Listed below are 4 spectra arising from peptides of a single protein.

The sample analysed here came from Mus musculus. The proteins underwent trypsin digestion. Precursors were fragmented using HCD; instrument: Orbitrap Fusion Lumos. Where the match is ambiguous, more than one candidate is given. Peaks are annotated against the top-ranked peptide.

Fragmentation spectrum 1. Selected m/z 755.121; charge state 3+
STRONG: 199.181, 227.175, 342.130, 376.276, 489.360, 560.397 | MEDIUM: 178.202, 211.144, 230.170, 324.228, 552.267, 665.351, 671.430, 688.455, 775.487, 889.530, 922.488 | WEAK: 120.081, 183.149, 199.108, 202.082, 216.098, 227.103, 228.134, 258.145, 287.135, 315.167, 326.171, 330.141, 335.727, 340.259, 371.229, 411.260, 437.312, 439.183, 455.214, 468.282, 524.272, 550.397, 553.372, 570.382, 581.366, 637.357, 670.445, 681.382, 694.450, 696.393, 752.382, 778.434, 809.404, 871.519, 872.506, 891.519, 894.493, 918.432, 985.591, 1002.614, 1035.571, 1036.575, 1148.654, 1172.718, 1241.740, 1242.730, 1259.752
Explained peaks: y1+ 376.276 | y2+ 489.360 | y3+ 560.397 | y4+ 688.455 | y5+ 775.487 | y6+ 889.530 | y7+ 1002.614 | y9+ 1172.718 | y10+ 1259.752 | b2+ 227.175 | b3+ 340.259 | b4+ 437.312 | b6+ 681.382 | b7+ 778.434 | b8+ 891.519 | b11+ 1148.654 | y4-H2O+ 670.445 | y4-NH3+ 671.430 | y6-H2O+ 871.519 | y6-NH3+ 872.506 | y7-NH3+ 985.591 | y10-H2O+ 1241.740 | y10-NH3+ 1242.730 | a2+ 199.181 | internal LP-CO 183.149 | internal PE-CO 199.108 | internal NS 202.082 | internal LP 211.144 | internal SQ 216.098 | internal PE 227.103 | internal LN 228.134 | internal ISG 258.145 | internal SQA 287.135 | internal LNS 315.167 | internal LLP 324.228 | internal DPL 326.171 | internal NSQ 330.141 | internal PED 342.130 | internal LISG 371.229 | internal PLIS 411.260 | internal PEDP 439.183 | internal LPED 455.214 | internal PLISG 468.282 | internal PEDPL 552.267 | internal PLISGL 581.366 | internal PEDPLI 665.351 | tag ion 230.170
Candidates: {"LLLPEDPLISGLLNSQALK(tmt)": "confident"}

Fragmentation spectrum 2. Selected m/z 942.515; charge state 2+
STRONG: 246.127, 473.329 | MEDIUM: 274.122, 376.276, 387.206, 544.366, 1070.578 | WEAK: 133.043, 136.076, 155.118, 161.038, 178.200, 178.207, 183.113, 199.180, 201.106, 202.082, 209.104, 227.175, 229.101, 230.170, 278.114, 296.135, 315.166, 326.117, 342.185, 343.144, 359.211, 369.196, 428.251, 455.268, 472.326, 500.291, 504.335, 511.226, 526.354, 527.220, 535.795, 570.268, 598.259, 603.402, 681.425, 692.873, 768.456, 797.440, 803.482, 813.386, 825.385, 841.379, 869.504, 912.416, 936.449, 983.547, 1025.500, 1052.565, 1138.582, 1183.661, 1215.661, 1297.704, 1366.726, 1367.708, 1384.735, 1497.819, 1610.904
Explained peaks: y1+ 376.276 | y2+ 473.329 | y3+ 544.366 | y4+ 681.425 | y5+ 768.456 | y6+ 869.504 | y7+ 983.547 | y8+ 1070.578 | y8++ 535.795 | y9+ 1183.661 | y10+ 1297.704 | y11+ 1384.735 | y11++ 692.873 | y12+ 1497.819 | y13+ 1610.904 | b2+ 274.122 | b3+ 387.206 | b4+ 500.291 | y3-H2O+ 526.354 | y8-H2O+ 1052.565 | y11-H2O+ 1366.726 | y11-NH3+ 1367.708 | y13-NH3++ 797.440 | b3-H2O+ 369.196 | a1+ 133.043 | a2+ 246.127 | a3+ 359.211 | internal IL-CO 199.180 | internal SN 202.082 | internal HA 209.104 | internal IL 227.175 | internal SHA 296.135 | internal LSN 315.166 | internal LLSN 428.251 | tag ion 230.170
Candidates: {"C(cam)ILLSNLSNTSHAPK(tmt)": "confident"}

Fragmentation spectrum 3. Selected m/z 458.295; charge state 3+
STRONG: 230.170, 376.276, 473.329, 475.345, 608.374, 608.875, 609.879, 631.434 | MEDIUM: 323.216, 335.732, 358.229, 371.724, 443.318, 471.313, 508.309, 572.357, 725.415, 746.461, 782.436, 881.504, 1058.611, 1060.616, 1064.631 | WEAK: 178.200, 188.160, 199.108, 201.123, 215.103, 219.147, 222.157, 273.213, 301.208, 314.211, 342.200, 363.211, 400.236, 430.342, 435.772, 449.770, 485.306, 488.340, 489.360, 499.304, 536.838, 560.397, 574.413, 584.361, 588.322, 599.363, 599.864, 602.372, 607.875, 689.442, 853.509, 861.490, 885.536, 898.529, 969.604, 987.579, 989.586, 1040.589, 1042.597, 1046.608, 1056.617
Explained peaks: y1+ 376.276 | y2+ 475.345 | y3+ 574.413 | y4+ 631.434 | y5+ 746.461 | y8++ 536.838 | b1+ 301.208 | b2+ 358.229 | b3+ 471.313 | b4++ 314.211 | b5++ 371.724 | b6++ 400.236 | b7+ 898.529 | b7++ 449.770 | b8++ 499.304 | y6-NH3+ 885.536 | b5-NH3+ 725.415 | b5-NH3++ 363.211 | b6-NH3+ 782.436 | b7-NH3+ 881.504 | a1+ 273.213 | a3+ 443.318 | tag ion 230.170
Candidates: {"(tmt)-AGIRDGVVK(tmt)": "confident"}

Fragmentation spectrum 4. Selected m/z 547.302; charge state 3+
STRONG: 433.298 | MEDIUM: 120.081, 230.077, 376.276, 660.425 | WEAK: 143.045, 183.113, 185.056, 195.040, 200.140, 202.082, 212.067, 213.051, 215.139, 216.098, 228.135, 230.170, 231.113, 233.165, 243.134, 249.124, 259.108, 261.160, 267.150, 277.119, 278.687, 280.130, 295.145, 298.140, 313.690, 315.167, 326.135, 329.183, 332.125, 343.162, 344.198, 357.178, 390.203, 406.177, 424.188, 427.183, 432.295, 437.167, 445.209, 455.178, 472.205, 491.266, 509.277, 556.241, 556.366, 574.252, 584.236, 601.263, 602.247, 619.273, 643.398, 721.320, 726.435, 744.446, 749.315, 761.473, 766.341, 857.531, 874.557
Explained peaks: y1+ 376.276 | y2+ 433.298 | y4+ 660.425 | y5+ 761.473 | y6+ 874.557 | b2+ 230.077 | b3+ 343.162 | b4+ 472.205 | b5+ 619.273 | b6+ 766.341 | y4-NH3+ 643.398 | y5-NH3+ 744.446 | y6-NH3+ 857.531 | b2-H2O+ 212.067 | b2-NH3+ 213.051 | b3-NH3+ 326.135 | b4-NH3+ 455.178 | b5-H2O+ 601.263 | b5-NH3+ 602.247 | b6-NH3+ 749.315 | a2+ 202.082 | a3+ 315.167 | internal NL-CO 200.140 | internal LT 215.139 | internal TN 216.098 | internal NL 228.135 | internal FL-CO 233.165 | internal LE 243.134 | internal EF-CO 249.124 | internal EF-H2O 259.108 | internal FL 261.160 | internal FF-CO 267.150 | internal EF 277.119 | internal FF 295.145 | internal LTN 329.183 | internal NLE 357.178 | internal LEF 390.203 | internal EFF-H2O 406.177 | internal EFF 424.188 | internal FFLT 509.277 | imm F 120.081 | tag ion 230.170
Candidates: {"DNLEFFLTNLGK(tmt)": "confident"}

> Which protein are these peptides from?
Fatty acid synthase (Fasn, P19096).